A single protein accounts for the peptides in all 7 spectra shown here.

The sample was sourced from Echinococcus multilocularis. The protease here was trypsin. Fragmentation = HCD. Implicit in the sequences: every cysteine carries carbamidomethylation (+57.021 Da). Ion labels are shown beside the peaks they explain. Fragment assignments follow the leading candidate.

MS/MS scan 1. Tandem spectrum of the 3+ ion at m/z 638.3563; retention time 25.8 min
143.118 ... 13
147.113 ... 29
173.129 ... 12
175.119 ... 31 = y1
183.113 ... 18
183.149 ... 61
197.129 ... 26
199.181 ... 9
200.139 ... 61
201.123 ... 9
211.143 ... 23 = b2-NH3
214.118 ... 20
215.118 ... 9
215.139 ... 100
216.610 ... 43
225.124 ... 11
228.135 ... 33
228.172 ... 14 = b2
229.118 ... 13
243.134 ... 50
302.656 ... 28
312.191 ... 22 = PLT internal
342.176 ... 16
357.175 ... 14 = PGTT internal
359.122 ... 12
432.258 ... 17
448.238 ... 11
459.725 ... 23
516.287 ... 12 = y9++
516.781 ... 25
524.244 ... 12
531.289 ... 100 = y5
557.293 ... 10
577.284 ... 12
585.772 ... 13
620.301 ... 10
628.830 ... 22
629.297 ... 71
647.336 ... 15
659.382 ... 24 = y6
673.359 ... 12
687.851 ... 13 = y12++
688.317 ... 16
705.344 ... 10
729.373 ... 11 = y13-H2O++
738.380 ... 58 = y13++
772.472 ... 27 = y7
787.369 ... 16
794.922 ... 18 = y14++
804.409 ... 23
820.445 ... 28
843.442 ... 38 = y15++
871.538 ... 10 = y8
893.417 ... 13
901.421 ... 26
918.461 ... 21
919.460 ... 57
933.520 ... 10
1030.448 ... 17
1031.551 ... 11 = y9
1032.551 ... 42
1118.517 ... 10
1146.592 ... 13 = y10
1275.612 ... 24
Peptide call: KVPLTVEDCVIKPGTTR
Match probability: 95%

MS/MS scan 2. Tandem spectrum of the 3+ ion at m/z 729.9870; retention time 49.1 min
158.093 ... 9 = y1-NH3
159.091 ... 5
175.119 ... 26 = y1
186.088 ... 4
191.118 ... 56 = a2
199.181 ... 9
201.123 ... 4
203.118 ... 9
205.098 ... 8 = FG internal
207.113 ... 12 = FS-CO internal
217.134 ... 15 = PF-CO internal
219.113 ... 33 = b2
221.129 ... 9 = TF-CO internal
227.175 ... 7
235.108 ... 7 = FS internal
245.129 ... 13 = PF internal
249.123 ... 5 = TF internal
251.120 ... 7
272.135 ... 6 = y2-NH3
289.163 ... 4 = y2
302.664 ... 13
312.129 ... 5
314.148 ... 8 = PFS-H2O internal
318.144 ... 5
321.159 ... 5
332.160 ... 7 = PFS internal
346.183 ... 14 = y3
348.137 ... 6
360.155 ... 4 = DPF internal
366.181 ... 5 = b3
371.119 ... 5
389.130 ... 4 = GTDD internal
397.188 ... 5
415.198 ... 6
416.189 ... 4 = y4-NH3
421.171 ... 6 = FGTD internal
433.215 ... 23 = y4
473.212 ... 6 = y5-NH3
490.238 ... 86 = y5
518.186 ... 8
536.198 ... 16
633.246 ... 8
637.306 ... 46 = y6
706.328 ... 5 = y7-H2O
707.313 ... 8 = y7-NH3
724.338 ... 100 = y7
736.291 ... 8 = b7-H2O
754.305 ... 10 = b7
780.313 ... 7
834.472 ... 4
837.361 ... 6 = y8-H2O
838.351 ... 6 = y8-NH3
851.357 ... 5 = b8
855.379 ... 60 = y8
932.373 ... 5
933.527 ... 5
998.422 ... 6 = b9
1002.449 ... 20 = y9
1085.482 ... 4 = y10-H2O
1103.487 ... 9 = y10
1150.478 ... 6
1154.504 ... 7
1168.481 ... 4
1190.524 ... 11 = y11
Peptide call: AFFGTDDPFSTFMSFGSGNR
Match probability: 99%

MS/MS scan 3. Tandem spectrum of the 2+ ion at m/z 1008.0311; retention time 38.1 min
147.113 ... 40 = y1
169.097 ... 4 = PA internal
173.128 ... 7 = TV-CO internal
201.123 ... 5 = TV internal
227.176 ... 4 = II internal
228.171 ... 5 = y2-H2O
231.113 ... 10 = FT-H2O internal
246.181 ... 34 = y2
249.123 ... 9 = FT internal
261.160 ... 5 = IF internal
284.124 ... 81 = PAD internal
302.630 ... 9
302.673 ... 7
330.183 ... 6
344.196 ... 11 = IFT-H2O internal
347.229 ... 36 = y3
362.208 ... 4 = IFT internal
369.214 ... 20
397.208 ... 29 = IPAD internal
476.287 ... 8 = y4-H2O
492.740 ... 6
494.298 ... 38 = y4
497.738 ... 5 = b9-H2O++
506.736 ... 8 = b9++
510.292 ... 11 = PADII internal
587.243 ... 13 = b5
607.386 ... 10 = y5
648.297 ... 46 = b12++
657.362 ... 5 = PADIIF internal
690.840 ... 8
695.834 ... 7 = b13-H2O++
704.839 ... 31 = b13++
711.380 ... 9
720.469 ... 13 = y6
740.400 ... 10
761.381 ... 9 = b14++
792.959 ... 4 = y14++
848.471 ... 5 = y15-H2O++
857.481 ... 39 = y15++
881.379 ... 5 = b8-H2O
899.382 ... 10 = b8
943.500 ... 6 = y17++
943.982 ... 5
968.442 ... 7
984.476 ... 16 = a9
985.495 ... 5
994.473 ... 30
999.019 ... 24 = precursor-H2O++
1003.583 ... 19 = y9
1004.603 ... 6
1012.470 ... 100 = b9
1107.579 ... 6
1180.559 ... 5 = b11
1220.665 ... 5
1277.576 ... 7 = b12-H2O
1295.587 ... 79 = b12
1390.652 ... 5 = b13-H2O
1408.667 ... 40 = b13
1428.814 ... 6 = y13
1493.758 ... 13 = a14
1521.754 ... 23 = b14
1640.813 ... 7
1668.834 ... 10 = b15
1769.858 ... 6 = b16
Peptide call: EGDERPNTIPADIIFTVK
Match probability: 99%

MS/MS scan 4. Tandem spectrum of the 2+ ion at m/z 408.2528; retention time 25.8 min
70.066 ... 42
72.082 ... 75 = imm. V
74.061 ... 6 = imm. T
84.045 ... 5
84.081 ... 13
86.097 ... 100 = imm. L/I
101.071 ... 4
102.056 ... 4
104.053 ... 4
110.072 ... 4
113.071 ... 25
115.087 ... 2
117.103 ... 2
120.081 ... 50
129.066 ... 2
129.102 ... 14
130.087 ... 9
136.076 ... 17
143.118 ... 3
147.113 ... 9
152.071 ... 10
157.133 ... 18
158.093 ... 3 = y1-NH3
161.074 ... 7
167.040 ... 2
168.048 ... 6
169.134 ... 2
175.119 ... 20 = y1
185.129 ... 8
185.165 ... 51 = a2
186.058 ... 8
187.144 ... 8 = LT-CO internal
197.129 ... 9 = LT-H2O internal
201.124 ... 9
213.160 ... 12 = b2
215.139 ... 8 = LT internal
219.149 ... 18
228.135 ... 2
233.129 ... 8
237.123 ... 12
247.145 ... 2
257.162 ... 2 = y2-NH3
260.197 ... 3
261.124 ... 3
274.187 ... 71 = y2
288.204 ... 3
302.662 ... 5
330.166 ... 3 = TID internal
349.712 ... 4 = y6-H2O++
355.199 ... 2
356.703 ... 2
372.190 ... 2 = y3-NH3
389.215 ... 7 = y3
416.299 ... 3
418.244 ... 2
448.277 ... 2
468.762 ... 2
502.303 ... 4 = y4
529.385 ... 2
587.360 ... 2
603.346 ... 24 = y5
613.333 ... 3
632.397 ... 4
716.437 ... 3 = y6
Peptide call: VLTIDVR
Match probability: 99%

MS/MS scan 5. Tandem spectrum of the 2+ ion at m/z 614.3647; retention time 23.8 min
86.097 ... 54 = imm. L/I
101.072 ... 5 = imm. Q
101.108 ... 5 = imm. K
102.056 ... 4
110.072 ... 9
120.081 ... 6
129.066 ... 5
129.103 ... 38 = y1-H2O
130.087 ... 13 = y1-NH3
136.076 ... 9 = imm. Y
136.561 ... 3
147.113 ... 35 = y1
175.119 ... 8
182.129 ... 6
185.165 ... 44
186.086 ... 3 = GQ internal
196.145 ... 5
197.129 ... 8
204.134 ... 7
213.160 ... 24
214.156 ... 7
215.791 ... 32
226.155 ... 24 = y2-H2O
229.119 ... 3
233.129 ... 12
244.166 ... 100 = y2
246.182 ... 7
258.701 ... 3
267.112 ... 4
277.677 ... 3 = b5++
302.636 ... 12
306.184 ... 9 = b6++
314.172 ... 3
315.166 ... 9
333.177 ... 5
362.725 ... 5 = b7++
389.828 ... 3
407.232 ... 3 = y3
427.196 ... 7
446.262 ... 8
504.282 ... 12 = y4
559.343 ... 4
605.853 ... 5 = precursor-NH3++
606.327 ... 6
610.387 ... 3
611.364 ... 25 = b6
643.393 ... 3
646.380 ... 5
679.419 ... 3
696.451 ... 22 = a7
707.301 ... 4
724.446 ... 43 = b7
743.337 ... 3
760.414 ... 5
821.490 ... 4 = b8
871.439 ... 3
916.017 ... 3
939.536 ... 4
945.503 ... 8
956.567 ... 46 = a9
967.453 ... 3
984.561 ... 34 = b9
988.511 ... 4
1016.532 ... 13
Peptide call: RVIGQGLPYPK
Match probability: 99%
Probable second peptide in the scan: VLAGQNSLIEGK (2+, m/z 614.85): 204.134 is y2 | 213.160 is b2 | 333.177 is y3 | 446.262 is y4 | 559.343 is y5 | 646.380 is y6 | 945.503 is y9 | 1016.532 is y10

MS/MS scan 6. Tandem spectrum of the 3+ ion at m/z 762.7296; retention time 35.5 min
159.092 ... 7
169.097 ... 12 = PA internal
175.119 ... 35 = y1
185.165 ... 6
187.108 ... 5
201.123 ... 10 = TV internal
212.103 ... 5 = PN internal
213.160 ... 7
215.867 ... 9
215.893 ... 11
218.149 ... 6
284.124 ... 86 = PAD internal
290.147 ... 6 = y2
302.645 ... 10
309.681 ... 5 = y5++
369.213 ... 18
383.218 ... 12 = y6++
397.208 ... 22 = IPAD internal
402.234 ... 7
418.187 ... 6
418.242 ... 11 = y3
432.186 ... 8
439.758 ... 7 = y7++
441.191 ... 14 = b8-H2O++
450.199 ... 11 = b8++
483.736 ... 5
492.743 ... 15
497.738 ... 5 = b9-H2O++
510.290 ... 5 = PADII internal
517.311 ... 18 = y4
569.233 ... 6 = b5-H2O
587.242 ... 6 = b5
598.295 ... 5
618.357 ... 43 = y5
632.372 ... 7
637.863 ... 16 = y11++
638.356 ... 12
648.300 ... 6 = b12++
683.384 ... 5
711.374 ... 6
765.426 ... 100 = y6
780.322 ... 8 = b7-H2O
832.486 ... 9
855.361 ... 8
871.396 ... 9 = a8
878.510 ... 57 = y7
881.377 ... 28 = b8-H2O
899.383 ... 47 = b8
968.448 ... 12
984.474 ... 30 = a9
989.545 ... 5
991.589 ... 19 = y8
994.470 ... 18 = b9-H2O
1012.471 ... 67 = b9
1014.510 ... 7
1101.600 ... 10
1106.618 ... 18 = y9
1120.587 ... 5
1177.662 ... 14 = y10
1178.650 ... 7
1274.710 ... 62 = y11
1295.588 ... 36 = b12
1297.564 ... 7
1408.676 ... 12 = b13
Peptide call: EGDERPNTIPADIIFTVKDR
Match probability: 99%

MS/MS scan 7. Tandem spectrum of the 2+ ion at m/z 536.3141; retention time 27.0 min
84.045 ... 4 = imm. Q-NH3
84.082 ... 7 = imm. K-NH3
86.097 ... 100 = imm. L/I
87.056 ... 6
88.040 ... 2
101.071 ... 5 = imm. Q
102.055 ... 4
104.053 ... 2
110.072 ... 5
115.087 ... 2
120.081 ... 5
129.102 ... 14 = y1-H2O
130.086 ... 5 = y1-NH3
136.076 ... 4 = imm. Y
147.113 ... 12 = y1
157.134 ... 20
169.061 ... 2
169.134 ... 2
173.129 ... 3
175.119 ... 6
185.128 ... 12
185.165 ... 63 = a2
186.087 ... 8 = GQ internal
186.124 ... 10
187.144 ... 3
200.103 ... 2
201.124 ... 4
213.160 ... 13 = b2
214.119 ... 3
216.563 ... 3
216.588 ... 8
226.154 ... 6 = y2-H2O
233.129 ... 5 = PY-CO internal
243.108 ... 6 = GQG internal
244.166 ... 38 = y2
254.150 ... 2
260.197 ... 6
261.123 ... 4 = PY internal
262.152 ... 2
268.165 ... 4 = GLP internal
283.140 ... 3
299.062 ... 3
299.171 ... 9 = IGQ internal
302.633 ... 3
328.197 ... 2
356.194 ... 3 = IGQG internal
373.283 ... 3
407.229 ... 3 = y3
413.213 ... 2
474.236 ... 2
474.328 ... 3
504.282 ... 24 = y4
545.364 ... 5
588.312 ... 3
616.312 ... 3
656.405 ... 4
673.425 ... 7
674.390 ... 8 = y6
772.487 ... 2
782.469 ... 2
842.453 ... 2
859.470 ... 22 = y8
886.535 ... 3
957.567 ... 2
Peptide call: VIGQGLPYPK
Match probability: 99%

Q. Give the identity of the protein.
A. DnaJ homolog subfamily B member 13 (A0A068Y8S0).

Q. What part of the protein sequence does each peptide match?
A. AFFGTDDPFSTFMSFGSGNR (124-143), VLTIDVR (217-223), EGDERPNTIPADIIFTVK (237-254), EGDERPNTIPADIIFTVKDR (237-256), KVPLTVEDCVIKPGTTR (294-310), RVIGQGLPYPK (311-321), VIGQGLPYPK (312-321).

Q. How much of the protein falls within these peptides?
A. The sequence coverage is 75 of 361 residues, equal to 21%.